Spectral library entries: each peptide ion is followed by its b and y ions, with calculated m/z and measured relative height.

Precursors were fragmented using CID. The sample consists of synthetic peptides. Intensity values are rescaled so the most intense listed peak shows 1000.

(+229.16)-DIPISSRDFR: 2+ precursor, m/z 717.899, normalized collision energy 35
> 322.187 [870] <y2>
> 345.197 [230] <b1>
> 437.214 [40] <y3>
> 458.281 [90] <b2>
> 489.262 [20] <y8++>
> 545.804 [700] <y9++>
> 557.309 [40] <b8++>
> 630.843 [60] <b9++>
> 668.418 [30] <b4>
> 680.347 [20] <y5>
> 755.450 [10] <b5>
> 767.379 [10] <y6>
> 977.516 [90] <y8>
> 998.583 [60] <b7>
> 1090.600 [190] <y9>
> 1113.610 [1000] <b8>
> 1260.679 [30] <b9>

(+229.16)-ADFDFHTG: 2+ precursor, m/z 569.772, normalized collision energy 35
> 314.146 [40] <y3>
> 416.234 [110] <b2>
> 461.214 [370] <y4>
> 481.732 [800] <b6++>
> 532.256 [900] <b7++>
> 678.330 [1000] <b4>
> 723.310 [50] <y6>
> 825.398 [390] <b5>
> 962.457 [40] <b6>

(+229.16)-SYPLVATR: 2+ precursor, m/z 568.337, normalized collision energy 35
> 175.119 [350] <y1>
> 276.167 [50] <y2>
> 317.202 [410] <b1>
> 328.708 [80] <y6++>
> 347.204 [110] <y3>
> 410.240 [20] <y7++>
> 446.272 [100] <y4>
> 480.266 [730] <b2>
> 577.318 [30] <b3>
> 656.409 [930] <y6>
> 690.402 [870] <b4>
> 789.471 [1000] <b5>
> 819.472 [440] <y7>
> 860.508 [730] <b6>
> 961.556 [560] <b7>

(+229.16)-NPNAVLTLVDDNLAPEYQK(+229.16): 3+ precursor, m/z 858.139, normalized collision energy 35
> 344.213 [23] <b1>
> 376.276 [68] <y1>
> 447.250 [136] <y5++>
> 482.769 [45] <y6++>
> 504.334 [45] <y2>
> 626.346 [45] <b4>
> 667.398 [68] <y3>
> 725.414 [68] <b5>
> 796.440 [91] <y4>
> 817.435 [23] <y12++>
> 838.498 [136] <b6>
> 893.493 [1000] <y5>
> 939.546 [45] <b7>
> 964.530 [364] <y6>
> 1052.630 [68] <b8>
> 1077.614 [23] <y7>
> 1151.699 [68] <b9>
> 1679.917 [45] <b14>

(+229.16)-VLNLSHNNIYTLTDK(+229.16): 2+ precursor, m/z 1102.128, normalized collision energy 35
> 329.239 [115] <b1>
> 376.276 [1000] <y1>
> 442.323 [231] <b2>
> 491.303 [192] <y2>
> 504.295 [115] <b7++>
> 541.818 [38] <y7++>
> 556.366 [500] <b3>
> 561.317 [115] <b8++>
> 592.350 [461] <y3>
> 617.859 [192] <b9++>
> 669.450 [423] <b4>
> 699.391 [115] <b10++>
> 705.434 [385] <y4>
> 724.391 [192] <y10++>
> 749.914 [38] <b11++>
> 767.907 [77] <y11++>
> 806.482 [615] <y5>
> 824.449 [38] <y12++>
> 856.980 [115] <b13++>
> 881.470 [115] <y13++>
> 893.541 [231] <b6>
> 914.494 [154] <b14++>
> 938.012 [192] <y14++>
> 969.545 [808] <y6>
> 1007.584 [346] <b7>
> 1082.630 [231] <y7>
> 1121.626 [192] <b8>
> 1196.672 [308] <y8>
> 1234.711 [461] <b9>
> 1310.715 [461] <y9>
> 1397.774 [308] <b10>
> 1447.774 [385] <y10>
> 1498.822 [77] <b11>
> 1534.806 [385] <y11>
> 1611.906 [115] <b12>
> 1647.890 [115] <y12>
> 1712.953 [77] <b13>
> 1761.933 [154] <y13>
> 1827.980 [654] <b14>
> 1875.017 [231] <y14>